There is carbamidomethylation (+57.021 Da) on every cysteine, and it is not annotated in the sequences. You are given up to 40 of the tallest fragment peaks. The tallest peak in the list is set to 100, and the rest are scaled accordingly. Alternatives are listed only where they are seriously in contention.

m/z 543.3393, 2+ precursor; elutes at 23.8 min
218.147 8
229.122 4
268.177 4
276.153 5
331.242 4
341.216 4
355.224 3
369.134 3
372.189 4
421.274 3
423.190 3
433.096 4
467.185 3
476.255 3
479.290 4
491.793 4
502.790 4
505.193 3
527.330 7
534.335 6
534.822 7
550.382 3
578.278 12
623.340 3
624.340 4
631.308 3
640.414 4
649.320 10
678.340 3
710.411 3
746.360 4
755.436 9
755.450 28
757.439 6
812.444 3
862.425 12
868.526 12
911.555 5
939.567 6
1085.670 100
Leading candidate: KRLELDIAK (prob. 0.99)
Chemical formula: C48H88N14O14
Theoretical neutral mass: 1084.6604 Da
Intensity explained: 52%
Bond coverage: 6 of 8
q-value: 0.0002
Source protein: histidine kinase (CCNA_02587, A0A0H3CAX2)
Observed mass: 1084.664 Da
Order not fixed by the main ion series: R2-E4
Annotation:
y2 218.147
b2-NH3 268.177
y8(2+) 479.290
b4 527.330
parent-H2O(2+) 534.335
parent-NH3(2+) 534.822
b5 640.414
b6 755.436
b7 868.526
b8 939.567
parent 1085.670

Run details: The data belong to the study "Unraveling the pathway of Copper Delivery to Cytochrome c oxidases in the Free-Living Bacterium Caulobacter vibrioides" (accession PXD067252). The sample material stems from Caulobacter vibrioides NA1000. Sample conditions: strain: NA1000; material: whole cells. Digestion protease: trypsin. These spectra were measured on timsTOF Pro.